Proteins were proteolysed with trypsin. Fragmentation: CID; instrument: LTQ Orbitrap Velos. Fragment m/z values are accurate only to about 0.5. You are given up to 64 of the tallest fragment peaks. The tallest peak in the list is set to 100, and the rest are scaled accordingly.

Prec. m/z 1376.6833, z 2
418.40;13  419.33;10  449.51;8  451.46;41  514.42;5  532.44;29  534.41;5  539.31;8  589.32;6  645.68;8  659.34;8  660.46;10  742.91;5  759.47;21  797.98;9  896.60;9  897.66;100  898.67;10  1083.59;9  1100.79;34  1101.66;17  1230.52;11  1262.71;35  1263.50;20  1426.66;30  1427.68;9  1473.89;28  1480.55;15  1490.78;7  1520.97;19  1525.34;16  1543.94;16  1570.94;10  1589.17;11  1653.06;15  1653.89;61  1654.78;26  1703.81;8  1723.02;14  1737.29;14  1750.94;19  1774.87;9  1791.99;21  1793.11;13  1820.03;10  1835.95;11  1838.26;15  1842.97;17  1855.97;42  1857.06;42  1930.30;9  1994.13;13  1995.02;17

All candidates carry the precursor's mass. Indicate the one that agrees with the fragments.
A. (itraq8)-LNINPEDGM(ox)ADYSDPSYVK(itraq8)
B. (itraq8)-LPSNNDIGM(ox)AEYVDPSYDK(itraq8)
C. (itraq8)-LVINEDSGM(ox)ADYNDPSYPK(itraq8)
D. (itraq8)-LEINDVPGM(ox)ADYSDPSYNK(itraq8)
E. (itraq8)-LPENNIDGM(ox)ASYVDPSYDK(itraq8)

Option A. The matched b and y ions number 14 for A, 4 for B, 4 for C, 3 for D and 6 for E.

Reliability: 99%
Peak assignments: [(418.40, "b1"), (451.46, "y1"), (514.42, "b2-H2O"), (532.44, "b2"), (645.68, "b3"), (759.47, "b4"), (897.66, "y5"), (898.67, "y5 M+1"), (1083.59, "b7-NH3"), (1100.79, "b7"), (1101.66, "b7 M+1"), (1262.71, "y8"), (1473.89, "b11-NH3"), (1490.78, "b11"), (1653.06, "y12"), (1653.89, "b12"), (1654.78, "b12 M+1"), (1750.94, "y13-NH3"), (1855.97, "b14"), (1857.06, "b14 M+1"), (1994.13, "y15"), (1995.02, "y15 M+1")]